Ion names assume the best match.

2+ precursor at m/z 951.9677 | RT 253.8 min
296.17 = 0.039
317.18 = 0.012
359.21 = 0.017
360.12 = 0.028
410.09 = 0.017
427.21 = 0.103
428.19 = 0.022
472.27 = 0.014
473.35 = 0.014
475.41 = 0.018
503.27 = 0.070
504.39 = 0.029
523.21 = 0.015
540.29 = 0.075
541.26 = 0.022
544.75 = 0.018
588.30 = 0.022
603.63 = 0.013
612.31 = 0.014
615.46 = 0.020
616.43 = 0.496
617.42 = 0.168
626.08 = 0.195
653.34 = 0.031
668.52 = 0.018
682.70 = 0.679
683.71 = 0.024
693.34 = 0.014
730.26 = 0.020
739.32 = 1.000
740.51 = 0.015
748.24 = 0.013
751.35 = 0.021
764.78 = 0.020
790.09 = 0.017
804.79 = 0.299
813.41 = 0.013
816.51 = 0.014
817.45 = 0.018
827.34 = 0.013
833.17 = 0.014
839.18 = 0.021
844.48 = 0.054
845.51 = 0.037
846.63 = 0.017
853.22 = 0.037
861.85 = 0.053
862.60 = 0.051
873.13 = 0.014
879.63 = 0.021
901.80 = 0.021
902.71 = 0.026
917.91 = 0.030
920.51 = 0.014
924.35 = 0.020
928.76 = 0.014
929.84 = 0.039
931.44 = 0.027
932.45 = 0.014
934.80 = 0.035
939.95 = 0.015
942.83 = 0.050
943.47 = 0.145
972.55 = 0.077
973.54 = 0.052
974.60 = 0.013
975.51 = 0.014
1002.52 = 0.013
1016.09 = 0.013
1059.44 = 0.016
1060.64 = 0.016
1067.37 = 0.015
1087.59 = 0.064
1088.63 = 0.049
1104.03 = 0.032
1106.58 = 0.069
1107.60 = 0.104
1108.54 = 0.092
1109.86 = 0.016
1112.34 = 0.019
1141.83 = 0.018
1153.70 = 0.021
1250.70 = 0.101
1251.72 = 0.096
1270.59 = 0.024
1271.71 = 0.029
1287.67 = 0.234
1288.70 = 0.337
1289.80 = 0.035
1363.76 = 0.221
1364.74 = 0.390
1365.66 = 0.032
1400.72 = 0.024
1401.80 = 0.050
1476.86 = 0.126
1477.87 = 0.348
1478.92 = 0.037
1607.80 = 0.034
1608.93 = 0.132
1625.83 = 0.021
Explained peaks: y2 +NY = 296.17; y3 +M = 427.21; y4 +I = 540.29; y5 +I = 653.34; y7 +DY = 931.44; y11 = 1287.67; y12 +L = 1400.72; b2 +(+229.16)-SW = 503.27; b3 +L = 616.43; b5 +PM = 844.48; b7 +GA = 972.55; b8 +D = 1087.59; b9 +Y = 1250.70; b10 +I = 1363.76; b11 +I = 1476.86; b12 +M = 1607.80; y11-NH3 = 1270.59; y3+i = 428.19; b2+i = 504.39; y4+i = 541.26; b3+i = 617.42; b5+i = 845.51; y7+i = 932.45; b7+i = 973.54; b8+i = 1088.63; b9+i = 1251.72
Shortlist:
1) (+229.16)-SWLPMGADYIIMNY: confident, 99%
Modifications: a TMT 6/10/11-plex tag on the N-terminus
Chemical formula: C86[13C]4H132N17[15N]O23S2
Error: -2.6 ppm
Bonds covered: 9 of 13
Protein: StAR-related lipid transfer domain containing 10 (Stard10, Q5BJN1)
Location: 210-223
Species: Rattus norvegicus
Cleavage: one end was not made by the enzyme

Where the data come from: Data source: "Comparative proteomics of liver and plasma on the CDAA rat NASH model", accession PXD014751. Derived from Rattus norvegicus. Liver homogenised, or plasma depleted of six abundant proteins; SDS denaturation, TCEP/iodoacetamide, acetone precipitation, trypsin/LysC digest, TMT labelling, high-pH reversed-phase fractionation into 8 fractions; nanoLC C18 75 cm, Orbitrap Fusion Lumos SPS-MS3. Conditions of this sample: strain: Han Wistar (RjHan:WI); time: 12 weeks on diet; diet: CDAA and CSAA animals mixed in one TMT plex. Enzyme: trypsin. Acquired on Orbitrap Fusion Lumos with CID. Fragment m/z values are accurate only to about 0.5.